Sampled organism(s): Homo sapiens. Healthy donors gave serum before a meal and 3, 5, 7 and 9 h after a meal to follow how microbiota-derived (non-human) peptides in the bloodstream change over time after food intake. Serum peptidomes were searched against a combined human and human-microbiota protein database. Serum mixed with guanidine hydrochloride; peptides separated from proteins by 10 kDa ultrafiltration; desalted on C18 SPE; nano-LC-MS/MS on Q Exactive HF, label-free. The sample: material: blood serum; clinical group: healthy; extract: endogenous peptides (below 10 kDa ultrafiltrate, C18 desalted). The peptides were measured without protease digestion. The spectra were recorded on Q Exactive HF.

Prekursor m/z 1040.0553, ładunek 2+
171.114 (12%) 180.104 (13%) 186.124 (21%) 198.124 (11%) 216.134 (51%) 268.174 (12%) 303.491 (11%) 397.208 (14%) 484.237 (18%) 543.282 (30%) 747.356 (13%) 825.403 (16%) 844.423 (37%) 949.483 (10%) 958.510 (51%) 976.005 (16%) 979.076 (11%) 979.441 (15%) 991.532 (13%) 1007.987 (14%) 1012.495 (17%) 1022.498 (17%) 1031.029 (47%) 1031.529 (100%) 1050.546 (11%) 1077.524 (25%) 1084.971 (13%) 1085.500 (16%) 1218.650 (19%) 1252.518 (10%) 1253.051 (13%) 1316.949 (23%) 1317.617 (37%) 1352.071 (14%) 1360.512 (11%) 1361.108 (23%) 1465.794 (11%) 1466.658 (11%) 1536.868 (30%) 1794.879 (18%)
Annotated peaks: b2-NH3+ 268.174, b3-NH3+ 397.208, b4+ 543.282, y8+ 747.356, y9+ 844.423, y19++ 976.005, y11+ 1012.495, parent-H2O++ 1031.029, parent-NH3++ 1031.529, b9-NH3+ 1050.546, b11-NH3+ 1218.650, y18+ 1794.879
Interpretation: KREEAPSLRPAPPPISGGGY
Estimated probability: 90%
Calculated monoisotopic mass: 2078.0909 Da
Precursor error: +2.5 ppm
Bond coverage: 6 of 19
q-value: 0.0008
Neutral mass: 2078.096 Da